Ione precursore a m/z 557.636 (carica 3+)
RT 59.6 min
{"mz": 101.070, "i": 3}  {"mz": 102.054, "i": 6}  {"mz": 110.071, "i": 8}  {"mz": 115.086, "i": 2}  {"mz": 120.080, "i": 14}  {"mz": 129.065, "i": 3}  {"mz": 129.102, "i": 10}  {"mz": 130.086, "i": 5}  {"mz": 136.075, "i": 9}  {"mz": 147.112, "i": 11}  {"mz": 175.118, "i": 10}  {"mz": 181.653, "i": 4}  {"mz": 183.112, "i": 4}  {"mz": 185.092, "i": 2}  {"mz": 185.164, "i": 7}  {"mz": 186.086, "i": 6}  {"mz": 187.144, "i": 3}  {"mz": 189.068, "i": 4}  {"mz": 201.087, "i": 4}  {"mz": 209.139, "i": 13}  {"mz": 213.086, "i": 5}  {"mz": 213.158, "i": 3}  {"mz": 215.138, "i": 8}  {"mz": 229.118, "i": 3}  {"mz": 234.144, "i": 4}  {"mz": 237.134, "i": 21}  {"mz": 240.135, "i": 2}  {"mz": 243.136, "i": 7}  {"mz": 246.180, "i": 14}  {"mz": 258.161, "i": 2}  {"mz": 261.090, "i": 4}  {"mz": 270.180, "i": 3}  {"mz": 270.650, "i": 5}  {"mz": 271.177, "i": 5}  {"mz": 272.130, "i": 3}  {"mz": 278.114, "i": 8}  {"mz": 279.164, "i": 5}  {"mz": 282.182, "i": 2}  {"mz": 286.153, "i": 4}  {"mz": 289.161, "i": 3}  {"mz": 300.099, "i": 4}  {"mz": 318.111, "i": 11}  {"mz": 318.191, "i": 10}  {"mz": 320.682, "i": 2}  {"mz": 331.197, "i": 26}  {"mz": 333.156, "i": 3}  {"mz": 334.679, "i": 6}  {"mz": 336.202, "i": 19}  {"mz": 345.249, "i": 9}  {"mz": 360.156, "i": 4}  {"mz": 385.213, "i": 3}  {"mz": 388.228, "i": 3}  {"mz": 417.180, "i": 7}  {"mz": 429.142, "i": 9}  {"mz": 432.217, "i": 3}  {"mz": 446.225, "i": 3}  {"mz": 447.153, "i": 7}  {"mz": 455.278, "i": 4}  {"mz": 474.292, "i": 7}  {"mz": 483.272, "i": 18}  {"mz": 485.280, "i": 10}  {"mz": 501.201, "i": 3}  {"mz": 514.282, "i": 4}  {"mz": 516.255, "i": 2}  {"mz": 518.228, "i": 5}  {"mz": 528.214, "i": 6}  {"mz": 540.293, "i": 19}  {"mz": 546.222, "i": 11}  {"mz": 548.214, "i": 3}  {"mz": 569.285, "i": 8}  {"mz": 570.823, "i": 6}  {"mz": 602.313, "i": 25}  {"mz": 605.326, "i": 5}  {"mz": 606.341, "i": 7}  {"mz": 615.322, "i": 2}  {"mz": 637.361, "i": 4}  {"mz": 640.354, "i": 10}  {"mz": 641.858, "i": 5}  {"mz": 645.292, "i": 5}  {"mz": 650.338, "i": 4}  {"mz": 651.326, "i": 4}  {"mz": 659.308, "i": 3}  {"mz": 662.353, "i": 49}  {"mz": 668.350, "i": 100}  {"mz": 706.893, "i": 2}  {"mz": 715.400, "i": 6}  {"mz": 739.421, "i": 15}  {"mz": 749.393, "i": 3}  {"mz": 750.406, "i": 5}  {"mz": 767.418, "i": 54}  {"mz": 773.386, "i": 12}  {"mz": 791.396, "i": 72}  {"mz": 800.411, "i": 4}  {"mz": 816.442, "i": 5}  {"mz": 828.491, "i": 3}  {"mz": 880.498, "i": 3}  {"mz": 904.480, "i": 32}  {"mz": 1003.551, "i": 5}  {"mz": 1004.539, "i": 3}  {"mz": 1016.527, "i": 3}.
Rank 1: HVVFGQVIEGMEVVK, probability 0.99
Mods: none | Share of listed intensity explained: 68% | From protein: Photosynthetic NDH subunit of lumenal location 5, chloroplastic (PNSL5, Q9ASS6) | Location: 215-229 | Species: Arabidopsis thaliana | Residues the ladder does not order: H1-V2
Peak assignments:
immonium Q: 101.07
immonium E: 102.05
immonium H: 110.07
immonium F: 120.08
y1-18: 129.10
y1-17: 130.09
y1: 147.11
internal-VI-28: 185.16
internal-GQ: 186.09
internal-GM: 189.07
a2: 209.14
internal-VI: 213.16
internal-EV: 229.12
b2: 237.13
y2: 246.18
internal-ME: 261.09
b5^2: 270.65
internal-EGM-18: 300.10
internal-EGM: 318.11
b3-18: 318.19
internal-FGQ: 333.16
b6^2: 334.68
b3: 336.20
y3: 345.25
internal-MEV: 360.16
internal-GMEV: 417.18
internal-EGME: 447.15
a4: 455.28
y4: 474.29
b4: 483.27
b5: 540.29
y5: 605.33
a6: 640.35
b6-18: 650.34
b6-17: 651.33
y6: 662.35
b6: 668.35
a7: 739.42
b7: 767.42
y7-18: 773.39
y7: 791.40
b8: 880.50
y8: 904.48
y9: 1003.55
Likely interfering peptide: KKPDPAIYNLAAETLGVDPSK, 4+, precursor 557.55. Ions: y2 234.14, y3 331.20, y4 446.23, y6 602.31, b6 637.36, y7 715.40, y8 816.44, y10 1016.53

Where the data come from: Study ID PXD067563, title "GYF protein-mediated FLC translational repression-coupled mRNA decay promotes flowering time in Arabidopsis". Taxonomy: Arabidopsis thaliana. Experimental condition: material: seedlings; time: 1 week old; genotype: wild type; treatment: GFP-Trap pull-down; extract: GFP-Trap immunoprecipitate, on-bead digest. For digestion, trypsin was used. The spectra come from Orbitrap Eclipse, and fragmentation was by HCD.